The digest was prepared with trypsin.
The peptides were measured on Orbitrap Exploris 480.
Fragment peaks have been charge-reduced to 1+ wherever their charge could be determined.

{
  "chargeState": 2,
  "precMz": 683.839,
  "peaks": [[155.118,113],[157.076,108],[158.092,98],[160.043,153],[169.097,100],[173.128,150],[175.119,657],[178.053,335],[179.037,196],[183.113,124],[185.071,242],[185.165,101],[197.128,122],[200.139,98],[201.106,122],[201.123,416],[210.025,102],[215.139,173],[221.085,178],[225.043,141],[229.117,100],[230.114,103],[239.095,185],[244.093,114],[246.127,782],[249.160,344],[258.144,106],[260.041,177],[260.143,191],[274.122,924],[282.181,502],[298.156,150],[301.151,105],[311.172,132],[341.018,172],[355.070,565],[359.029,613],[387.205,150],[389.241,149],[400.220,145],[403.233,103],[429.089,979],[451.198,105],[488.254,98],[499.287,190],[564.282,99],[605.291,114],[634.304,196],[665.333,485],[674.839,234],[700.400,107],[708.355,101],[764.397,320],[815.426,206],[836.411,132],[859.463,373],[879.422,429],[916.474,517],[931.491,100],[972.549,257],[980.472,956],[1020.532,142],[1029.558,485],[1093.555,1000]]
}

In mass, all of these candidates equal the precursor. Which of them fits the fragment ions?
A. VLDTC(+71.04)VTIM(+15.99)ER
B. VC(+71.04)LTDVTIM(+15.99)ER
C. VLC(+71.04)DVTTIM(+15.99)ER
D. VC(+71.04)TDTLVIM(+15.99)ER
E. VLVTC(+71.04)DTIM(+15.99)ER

Candidate B, VC(+71.04)LTDVTIM(+15.99)ER. Matched ions (b and y): 7 for A, 13 for B, 8 for C, 7 for D and 6 for E.

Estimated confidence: good, 90%
Ion assignments:
  158.092 y1-NH3
  173.128 internal-VT-CO
  175.119 y1
  183.113 internal-VT-H2O
  197.128 internal-LT-H2O
  201.123 internal-VT
  215.139 internal-LT
  246.127 a2
  274.122 b2
  387.205 b3
  451.198 y3
  488.254 b4
  564.282 y4
  634.304 y10++
  665.333 y5
  674.839 parent-H2O++
  700.400 y6-CH4SO
  764.397 y6
  815.426 y7-CH4SO
  879.422 y7
  916.474 b8
  980.472 y8
  1029.558 y9-CH4SO
  1093.555 y9